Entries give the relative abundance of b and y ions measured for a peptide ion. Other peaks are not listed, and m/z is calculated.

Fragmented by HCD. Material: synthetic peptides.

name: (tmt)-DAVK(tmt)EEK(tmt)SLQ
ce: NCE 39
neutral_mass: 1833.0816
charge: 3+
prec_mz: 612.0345
mz: [147.076, 260.160, 345.197, 416.234, 436.784, 501.305, 515.303, 565.827, 660.400, 704.450, 744.455, 745.453, 833.493, 962.536, 1001.603]
y: [25, 5, 100, 54, 13, 24, 54, 33, 13, 25, 10, 40, 21, 19, 6]
ann: ["y1", "y2", "b1", "b2", "b4++", "b5++", "b3", "b6++", "y7++", "y4", "b7++", "y9++", "y5", "y6", "b5"]

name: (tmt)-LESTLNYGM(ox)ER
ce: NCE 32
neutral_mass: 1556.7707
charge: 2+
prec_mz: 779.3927
mz: [175.119, 304.162, 343.254, 472.297, 508.218, 559.329, 660.377, 671.282, 773.461, 785.325, 887.504, 898.409, 999.456, 1050.567, 1086.488, 1107.588, 1215.531, 1254.624, 1383.666]
y: [97, 25, 77, 86, 5, 25, 52, 6, 60, 7, 100, 6, 7, 40, 20, 40, 21, 6, 11]
ann: ["y1", "y2", "b1", "b2", "y4", "b3", "b4", "y5", "b5", "y6", "b6", "y7", "y8", "b7", "y9", "b8", "y10", "b9", "b10"]

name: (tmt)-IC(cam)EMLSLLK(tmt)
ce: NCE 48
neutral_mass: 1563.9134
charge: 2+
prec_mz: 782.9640
mz: [343.254, 376.276, 489.360, 503.285, 602.444, 632.328, 689.476, 763.368, 802.560, 876.452, 933.600, 963.484, 1076.568]
y: [74, 73, 34, 49, 17, 100, 21, 65, 7, 33, 4, 32, 4]
ann: ["b1", "y1", "y2", "b2", "y3", "b3", "y4", "b4", "y5", "b5", "y6", "b6", "b7"]

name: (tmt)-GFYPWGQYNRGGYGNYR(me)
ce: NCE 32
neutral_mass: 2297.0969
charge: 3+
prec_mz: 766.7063
mz: [189.135, 287.192, 352.198, 434.260, 478.738, 523.262, 535.760, 597.323, 617.292, 681.321, 686.326, 694.376, 709.832, 743.347, 749.875, 800.369, 802.871, 806.897, 851.398, 880.456, 888.428, 916.939, 932.929, 937.477, 973.960, 1006.464, 1055.492, 1065.536, 1070.513, 1228.599, 1342.642]
y: [30, 16, 4, 37, 3, 5, 5, 100, 5, 3, 3, 4, 8, 10, 12, 28, 6, 4, 43, 18, 4, 5, 22, 11, 29, 11, 17, 16, 27, 4, 3]
ann: ["y1", "b1", "y2", "b2", "y8++", "y4", "y9++", "b3", "y10++", "y11++", "y5", "b4", "y12++", "y6", "b10++", "y7", "y13++", "b12++", "y14++", "b5", "b13++", "b14++", "y15++", "b6", "b15++", "y16++", "b16++", "b7", "y9", "b8", "b9"]

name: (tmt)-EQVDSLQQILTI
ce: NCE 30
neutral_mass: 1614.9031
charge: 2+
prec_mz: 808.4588
mz: [132.102, 233.150, 346.234, 359.213, 487.271, 586.340, 701.367, 788.399, 901.483, 1029.541, 1157.600, 1270.684, 1383.768]
y: [3, 27, 7, 4, 7, 20, 35, 71, 100, 61, 67, 24, 4]
ann: ["y1", "y2", "y3", "b1", "b2", "b3", "b4", "b5", "b6", "b7", "b8", "b9", "b10"]